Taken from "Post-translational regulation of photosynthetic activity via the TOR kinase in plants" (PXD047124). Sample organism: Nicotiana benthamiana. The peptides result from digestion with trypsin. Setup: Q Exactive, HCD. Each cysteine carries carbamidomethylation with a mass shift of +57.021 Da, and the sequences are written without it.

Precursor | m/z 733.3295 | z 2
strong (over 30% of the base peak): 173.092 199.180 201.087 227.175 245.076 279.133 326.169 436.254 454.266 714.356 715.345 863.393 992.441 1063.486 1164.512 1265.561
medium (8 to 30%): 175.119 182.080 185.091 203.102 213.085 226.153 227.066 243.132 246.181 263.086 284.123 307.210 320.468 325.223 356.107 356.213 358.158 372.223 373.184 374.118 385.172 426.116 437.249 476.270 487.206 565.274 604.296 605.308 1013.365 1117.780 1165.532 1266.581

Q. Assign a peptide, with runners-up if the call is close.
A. AETTAEEEETEVK
Confidence: 99%
Close rivals: none

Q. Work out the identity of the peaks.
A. 173.092 a2+; 201.087 b2+; 246.181 y2+; 284.123 b3-H2O+; 385.172 b4-H2O+; 476.270 y4+; 605.308 y5+; 863.393 y7+; 992.441 y8+; 1063.486 y9+; 1164.512 y10+; 1265.561 y11+

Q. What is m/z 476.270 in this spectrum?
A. The ion y4+ accounts for m/z 476.270: the last 4 residues (TEVK), charge 1+.